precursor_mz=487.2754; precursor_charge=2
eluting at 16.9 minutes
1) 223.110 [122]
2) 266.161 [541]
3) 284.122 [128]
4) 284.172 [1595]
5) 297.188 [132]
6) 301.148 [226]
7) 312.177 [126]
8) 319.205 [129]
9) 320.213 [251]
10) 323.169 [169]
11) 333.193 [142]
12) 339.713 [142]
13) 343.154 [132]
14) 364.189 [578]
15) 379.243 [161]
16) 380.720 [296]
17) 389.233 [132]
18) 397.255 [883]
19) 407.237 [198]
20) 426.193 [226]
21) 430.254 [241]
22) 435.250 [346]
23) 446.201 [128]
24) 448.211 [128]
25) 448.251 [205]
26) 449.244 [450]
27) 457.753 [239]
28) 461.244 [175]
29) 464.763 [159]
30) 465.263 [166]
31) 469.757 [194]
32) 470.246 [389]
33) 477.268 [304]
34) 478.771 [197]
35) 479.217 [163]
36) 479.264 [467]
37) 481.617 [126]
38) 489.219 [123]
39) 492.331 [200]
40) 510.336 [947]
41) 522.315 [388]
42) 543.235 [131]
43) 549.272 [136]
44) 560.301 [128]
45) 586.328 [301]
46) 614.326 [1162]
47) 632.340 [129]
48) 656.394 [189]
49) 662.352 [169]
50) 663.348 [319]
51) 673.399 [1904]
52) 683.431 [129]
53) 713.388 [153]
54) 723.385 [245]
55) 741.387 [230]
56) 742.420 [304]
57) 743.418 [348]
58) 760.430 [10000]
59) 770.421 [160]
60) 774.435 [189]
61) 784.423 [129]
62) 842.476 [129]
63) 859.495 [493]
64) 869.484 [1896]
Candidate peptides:
1. NVSYILHK (uncertain)
2. NVSYIIHK (uncertain)
Observed mass: 972.536 Da
Ion assignments for the first candidate:
* 284.172 = y2 +HK
* 397.255 = y3 +L
* 510.336 = y4 +I
* 673.399 = y5 +Y
* 760.430 = y6 +S
* 380.720 = y6(2+)
* 859.495 = y7 +V
* 430.254 = y7(2+)
* 301.148 = b3 +NVS
* 266.161 = y2-18
* 379.243 = y3-18
* 742.420 = y6-18
* 842.476 = y7-17
* 284.122 = b3-17
* 446.201 = b4-18
* 477.268 = internal-SYIL

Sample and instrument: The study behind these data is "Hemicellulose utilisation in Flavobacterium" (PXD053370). The biological material was derived from Flavobacterium sp. F52. Conditions of this sample: strain: DSM2064 (UW101); material: whole cells; medium: minimal A medium with glucose. Peptides were produced with trypsin as the protease. Data were collected on Orbitrap Fusion.